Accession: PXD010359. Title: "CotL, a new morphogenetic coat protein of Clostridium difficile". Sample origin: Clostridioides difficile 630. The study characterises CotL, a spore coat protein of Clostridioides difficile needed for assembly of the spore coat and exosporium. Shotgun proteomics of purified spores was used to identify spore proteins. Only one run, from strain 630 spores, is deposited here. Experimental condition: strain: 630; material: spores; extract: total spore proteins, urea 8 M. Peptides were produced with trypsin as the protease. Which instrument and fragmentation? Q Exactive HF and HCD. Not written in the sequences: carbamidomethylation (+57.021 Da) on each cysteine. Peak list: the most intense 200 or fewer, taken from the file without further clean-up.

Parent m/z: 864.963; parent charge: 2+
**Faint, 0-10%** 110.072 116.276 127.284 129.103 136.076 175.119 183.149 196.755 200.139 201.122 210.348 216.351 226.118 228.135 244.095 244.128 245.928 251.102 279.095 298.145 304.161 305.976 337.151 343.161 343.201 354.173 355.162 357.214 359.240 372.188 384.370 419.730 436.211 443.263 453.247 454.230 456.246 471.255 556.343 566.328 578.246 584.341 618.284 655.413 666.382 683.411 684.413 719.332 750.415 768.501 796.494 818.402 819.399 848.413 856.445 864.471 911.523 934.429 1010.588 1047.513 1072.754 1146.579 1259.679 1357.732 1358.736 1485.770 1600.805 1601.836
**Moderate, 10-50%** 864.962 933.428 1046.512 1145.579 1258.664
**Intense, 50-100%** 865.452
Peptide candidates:
- KDQVLVLDVTNAEER (confident)
Modifications: none; Organism: Clostridioides difficile; Order taken from the database: N11-E13
Ions assigned: y1 = 175.119 | QV-CO internal = 200.139 | VT internal = 201.122 | b2-H2O = 226.118 | QV internal = 228.135 | b2 = 244.128 | y2 = 304.161 | DQV internal = 343.161 | b3-H2O = 354.173 | b3-NH3 = 355.162 | b3 = 372.188 | a4 = 443.263 | b4-H2O = 453.247 | b4-NH3 = 454.230 | DQVL internal = 456.246 | b4 = 471.255 | a5 = 556.343 | b5-H2O = 566.328 | b5 = 584.341 | y5 = 618.284 | a6 = 655.413 | b6-NH3 = 666.382 | b6 = 683.411 | b6 isotope = 684.413 | y6 = 719.332 | a7 = 768.501 | b7 = 796.494 | y7 = 818.402 | y7 isotope = 819.399 | precursor-NH3^2+ = 856.445 | precursor^2+ = 864.962 | b8 = 911.523 | y8 = 933.428 | y8 isotope = 934.429 | b9 = 1010.588 | y9 = 1046.512 | y9 isotope = 1047.513 | y10 = 1145.579 | y10 isotope = 1146.579 | y11 = 1258.664 | y12 = 1357.732 | y12 isotope = 1358.736 | y14 = 1600.805